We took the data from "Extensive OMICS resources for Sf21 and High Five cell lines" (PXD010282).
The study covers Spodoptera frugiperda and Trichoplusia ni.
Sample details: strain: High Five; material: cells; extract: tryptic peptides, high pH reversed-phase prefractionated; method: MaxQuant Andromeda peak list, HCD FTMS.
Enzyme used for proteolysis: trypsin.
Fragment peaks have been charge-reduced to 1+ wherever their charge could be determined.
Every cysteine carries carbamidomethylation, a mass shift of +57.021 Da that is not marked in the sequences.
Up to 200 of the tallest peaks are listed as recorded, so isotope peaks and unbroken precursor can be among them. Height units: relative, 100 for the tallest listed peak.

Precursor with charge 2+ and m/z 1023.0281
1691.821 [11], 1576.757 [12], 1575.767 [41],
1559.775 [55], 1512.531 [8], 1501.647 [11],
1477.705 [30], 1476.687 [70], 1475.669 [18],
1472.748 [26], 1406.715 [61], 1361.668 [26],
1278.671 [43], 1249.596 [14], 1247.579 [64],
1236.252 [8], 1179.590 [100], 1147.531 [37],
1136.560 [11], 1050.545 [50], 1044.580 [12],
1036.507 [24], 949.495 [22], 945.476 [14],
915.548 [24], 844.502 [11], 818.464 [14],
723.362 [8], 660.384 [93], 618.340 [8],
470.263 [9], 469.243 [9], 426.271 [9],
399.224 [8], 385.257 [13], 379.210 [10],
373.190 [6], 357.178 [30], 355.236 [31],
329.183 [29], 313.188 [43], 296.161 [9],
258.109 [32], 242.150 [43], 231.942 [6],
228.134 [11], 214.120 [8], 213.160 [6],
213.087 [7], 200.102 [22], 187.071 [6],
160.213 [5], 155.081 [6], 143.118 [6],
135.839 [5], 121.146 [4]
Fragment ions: 379.210 y3 +FGR | 660.384 y6 +PAI | 844.502 y8 +AL | 915.548 y9 +A | 1044.580 y10 +E | 1472.748 y14 | 1559.775 y15 +S | 242.150 b2 +IQ | 355.236 b3 +L | 469.243 b4-NH3 | 373.190 int(QLM)
Top hit: IQLMSGENQEAALPAIFGR, near certain
Mods: none
Elemental formula: C89H145N25O28S
Monoisotopic mass: 2044.0412 Da
Mass error: +0.2 ppm
Intensity explained: 25%
Protein match: Dedicator of cytokinesis protein 7 isoform X1 (LOC113501546, A0A7E5WCS8)
Taxon: Trichoplusia ni